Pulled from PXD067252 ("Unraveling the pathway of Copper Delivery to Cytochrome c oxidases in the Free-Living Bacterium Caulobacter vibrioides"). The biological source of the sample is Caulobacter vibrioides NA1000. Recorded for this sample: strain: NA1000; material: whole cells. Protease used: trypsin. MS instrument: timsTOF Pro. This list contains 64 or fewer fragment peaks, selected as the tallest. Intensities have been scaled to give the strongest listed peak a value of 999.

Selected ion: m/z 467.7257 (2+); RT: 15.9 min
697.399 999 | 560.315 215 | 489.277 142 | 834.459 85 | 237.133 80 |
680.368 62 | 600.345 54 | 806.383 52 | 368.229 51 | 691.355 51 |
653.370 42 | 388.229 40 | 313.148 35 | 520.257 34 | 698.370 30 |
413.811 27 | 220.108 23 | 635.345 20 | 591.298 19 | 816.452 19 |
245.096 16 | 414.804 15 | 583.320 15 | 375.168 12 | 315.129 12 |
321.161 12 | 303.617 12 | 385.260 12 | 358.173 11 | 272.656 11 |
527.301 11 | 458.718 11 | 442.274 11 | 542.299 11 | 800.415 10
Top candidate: GADMATAAAR
Certainty: 0.99
Modified residues: none
Chemical formula: C36H63N13O14S
Backbone bonds with an ion: 5 of 9
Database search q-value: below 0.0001
Protein's organism: Caulobacter vibrioides
Measured neutral mass: 933.437 Da
Explained peaks: 388.229: y4 | 489.277: y5 | 560.315: y6 | 691.355: y7 | 806.383: y8 | 542.299: y6-18 | 458.718: p-18^2+ | 375.168: internal MATA